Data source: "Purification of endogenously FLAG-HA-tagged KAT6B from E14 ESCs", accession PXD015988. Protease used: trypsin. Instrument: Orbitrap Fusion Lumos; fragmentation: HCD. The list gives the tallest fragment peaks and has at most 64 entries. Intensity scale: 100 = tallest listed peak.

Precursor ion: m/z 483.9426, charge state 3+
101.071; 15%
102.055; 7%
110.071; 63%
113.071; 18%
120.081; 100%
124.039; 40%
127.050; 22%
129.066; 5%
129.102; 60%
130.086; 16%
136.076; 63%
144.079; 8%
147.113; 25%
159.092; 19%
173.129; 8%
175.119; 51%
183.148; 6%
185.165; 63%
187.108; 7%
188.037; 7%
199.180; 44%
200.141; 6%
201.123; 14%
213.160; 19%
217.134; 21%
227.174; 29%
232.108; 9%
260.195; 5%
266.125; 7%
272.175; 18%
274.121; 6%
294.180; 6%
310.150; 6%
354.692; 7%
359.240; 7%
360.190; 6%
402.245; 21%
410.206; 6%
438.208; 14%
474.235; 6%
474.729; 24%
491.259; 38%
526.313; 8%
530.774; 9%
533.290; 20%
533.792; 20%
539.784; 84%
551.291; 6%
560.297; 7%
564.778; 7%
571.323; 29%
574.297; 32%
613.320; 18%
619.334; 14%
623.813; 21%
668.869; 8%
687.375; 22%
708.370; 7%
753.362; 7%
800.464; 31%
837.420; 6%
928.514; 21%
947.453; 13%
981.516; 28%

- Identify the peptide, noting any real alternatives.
  IVATHQLLGDVQR
Confidence in the match: confident, 99%

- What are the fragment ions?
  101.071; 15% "imm Q"
102.055; 7% "unknown"
110.071; 63% "imm H"
113.071; 18% "unknown"
120.081; 100% "unknown"
124.039; 40% "unknown"
127.050; 22% "unknown"
129.066; 5% "unknown"
129.102; 60% "unknown"
130.086; 16% "unknown"
136.076; 63% "unknown"
144.079; 8% "unknown"
147.113; 25% "unknown"
159.092; 19% "unknown"
173.129; 8% "unknown"
175.119; 51% "y1"
183.148; 6% "unknown"
185.165; 63% "a2"
187.108; 7% "unknown"
188.037; 7% "unknown"
199.180; 44% "unknown"
200.141; 6% "unknown"
201.123; 14% "unknown"
213.160; 19% "b2"
217.134; 21% "unknown"
227.174; 29% "unknown"
232.108; 9% "unknown"
260.195; 5% "unknown"
266.125; 7% "unknown"
272.175; 18% "unknown"
274.121; 6% "unknown"
294.180; 6% "unknown"
310.150; 6% "internal ATH"
354.692; 7% "unknown"
359.240; 7% "unknown"
360.190; 6% "unknown"
402.245; 21% "y3"
410.206; 6% "unknown"
438.208; 14% "internal ATHQ"
474.235; 6% "unknown"
474.729; 24% "unknown"
491.259; 38% "unknown"
526.313; 8% "unknown"
530.774; 9% "unknown"
533.290; 20% "y9²⁺"
533.792; 20% "y9²⁺ isotope"
539.784; 84% "unknown"
551.291; 6% "unknown"
560.297; 7% "unknown"
564.778; 7% "unknown"
571.323; 29% "unknown"
574.297; 32% "y5"
613.320; 18% "unknown"
619.334; 14% "y11²⁺"
623.813; 21% "unknown"
668.869; 8% "y12²⁺"
687.375; 22% "y6"
708.370; 7% "unknown"
753.362; 7% "unknown"
800.464; 31% "y7"
837.420; 6% "unknown"
928.514; 21% "y8"
947.453; 13% "unknown"
981.516; 28% "unknown"

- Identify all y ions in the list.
  y1, y3, y5, y6, y7, y8, y9, y11 and y12.

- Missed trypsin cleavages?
  None.

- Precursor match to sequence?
  Theory gives m/z 483.9439; the error is then -2.7 ppm.

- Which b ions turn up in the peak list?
  b2.